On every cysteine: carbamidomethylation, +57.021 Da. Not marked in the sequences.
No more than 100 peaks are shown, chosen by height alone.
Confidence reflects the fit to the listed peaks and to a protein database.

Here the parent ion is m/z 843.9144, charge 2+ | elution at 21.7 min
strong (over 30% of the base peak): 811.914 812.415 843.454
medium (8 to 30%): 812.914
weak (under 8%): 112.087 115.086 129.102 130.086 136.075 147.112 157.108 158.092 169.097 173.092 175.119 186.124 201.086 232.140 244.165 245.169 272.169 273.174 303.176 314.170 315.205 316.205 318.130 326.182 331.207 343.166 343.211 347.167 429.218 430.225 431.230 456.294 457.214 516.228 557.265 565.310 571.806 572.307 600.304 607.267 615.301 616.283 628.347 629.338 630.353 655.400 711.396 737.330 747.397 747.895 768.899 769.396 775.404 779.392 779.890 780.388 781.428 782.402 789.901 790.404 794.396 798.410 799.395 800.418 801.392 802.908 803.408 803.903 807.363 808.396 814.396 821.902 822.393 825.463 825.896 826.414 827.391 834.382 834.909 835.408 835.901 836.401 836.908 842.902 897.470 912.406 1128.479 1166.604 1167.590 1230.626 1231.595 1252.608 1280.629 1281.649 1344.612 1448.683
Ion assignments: 811.914: parent-64^2+ | 812.415: parent-64^2+ M+1 | 812.914: parent-64^2+ M+2 | 175.119: y1 | 834.909: parent-18^2+ | 779.392: y15^2+ | 835.408: parent-18^2+ M+1 | 747.397: y15-64^2+ | 457.214: b4 | 343.211: y3 | 326.182: y3-17 | 747.895: y15-64^2+ M+1 | 343.166: b3 | 779.890: y15^2+ M+1 | 429.218: a4 | 912.406: b9 | 456.294: y4 | 1230.626: y12 | 1344.612: b13 | 780.388: y15^2+ M+2 | 775.404: y7 | 430.225: a4 M+1 | 897.470: y9-64 | 607.267: b12-18^2+ | 158.092: y1-17 | 157.108: y1-18 | 112.087: immonium R-17
First choice: EGRNPATGEAM[Oxidation]TIPAR (fairly high, 90%)
Modified residues: oxidation on M11
Chemical formula: C68H115N23O25S
Matched intensity: 52%
Cleavages seen: 7 of 15
Stretches of unproven order: G2-R3, P5-E9, A10-T12, P14-A15

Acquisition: Peptides were produced with trypsin as the protease. Instrument used: Q Exactive HF.